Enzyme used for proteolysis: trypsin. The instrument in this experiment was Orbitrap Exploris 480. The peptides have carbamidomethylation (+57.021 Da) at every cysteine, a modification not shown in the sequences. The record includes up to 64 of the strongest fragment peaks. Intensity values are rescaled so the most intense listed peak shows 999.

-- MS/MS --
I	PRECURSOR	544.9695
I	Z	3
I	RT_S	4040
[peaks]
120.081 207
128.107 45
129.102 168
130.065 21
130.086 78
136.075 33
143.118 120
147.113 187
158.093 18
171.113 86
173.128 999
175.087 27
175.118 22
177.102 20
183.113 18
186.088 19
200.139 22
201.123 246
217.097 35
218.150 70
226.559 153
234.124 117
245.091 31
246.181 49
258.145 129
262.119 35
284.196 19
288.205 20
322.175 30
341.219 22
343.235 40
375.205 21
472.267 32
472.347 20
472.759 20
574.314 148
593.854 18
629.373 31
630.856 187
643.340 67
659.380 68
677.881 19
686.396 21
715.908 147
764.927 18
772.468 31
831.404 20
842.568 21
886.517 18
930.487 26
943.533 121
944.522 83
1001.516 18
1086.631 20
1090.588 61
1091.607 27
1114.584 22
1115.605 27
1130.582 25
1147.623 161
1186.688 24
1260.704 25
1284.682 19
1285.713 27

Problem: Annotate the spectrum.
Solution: 147.113 y1 +K | 246.181 y2 +V | 472.347 y4 +II | 842.568 y7 +LKE | 1186.688 y10 +TNE | 593.854 y10^2+ | 629.373 y11^2+ +A | 686.396 y12^2+ +N | 262.119 b2 +NF | 129.102 y1-H2O | 130.086 y1-NH3 | 677.881 y12-NH3^2+ | 245.091 b2-NH3 | 234.124 a2 | 120.081 imm(F)

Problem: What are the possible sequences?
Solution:
- NFNATNELKEIIVK [0.99]
Probably mixed in: TVGIIGFGNIGREVAK (3+), giving 201.123 b2 | 218.150 y2 | 258.145 b3 | 659.380 y6 | 772.468 y7 | 943.533 y9 | 1147.623 y11 | 1260.704 y12